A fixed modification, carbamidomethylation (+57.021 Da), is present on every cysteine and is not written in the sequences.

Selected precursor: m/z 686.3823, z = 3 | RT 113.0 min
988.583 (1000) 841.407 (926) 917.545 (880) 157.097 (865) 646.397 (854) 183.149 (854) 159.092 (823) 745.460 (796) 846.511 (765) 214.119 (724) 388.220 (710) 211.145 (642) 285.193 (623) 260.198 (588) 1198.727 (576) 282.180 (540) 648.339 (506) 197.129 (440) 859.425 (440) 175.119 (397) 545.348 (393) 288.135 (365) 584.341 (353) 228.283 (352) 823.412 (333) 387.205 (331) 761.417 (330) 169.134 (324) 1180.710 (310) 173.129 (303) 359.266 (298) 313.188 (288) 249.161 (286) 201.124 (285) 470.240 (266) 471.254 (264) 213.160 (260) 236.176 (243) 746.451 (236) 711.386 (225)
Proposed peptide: GVGVGDTTATPLAATVTWVIK [almost certain, 99%]
Modified residues: none; Elemental formula: C93H153N23O29; Theoretical neutral mass: 2056.1205 Da; Mass error: +2.2 ppm; Explained intensity: 74%; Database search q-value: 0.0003
Labelled peaks:
260.20,y2+ +IK
359.27,y3+ +V
545.35,y4+ +W
646.40,y5+ +T
745.46,y6+ +V
846.51,y7+ +T
917.55,y8+ +A
988.58,y9+ +A
1198.73,y11+ +PL
157.10,b2+ +GV
214.12,b3+ +G
313.19,b4+ +V
859.43,b10+
1180.71,y11-H2O+
841.41,b10-H2O+
285.19,a4+
173.13,internal TV-CO
183.15,internal PL-CO
201.12,internal TV
211.15,internal PL
213.16,internal VI
282.18,internal PLA
288.14,internal TW
387.21,internal VTW
159.09,immonium W

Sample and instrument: Species of origin: Bombyx mori. Experimental condition: material: whole animal; time: egg, freshly laid (white); stage: egg. Proteins were digested with trypsin. Acquired on Orbitrap Exploris 480 with HCD.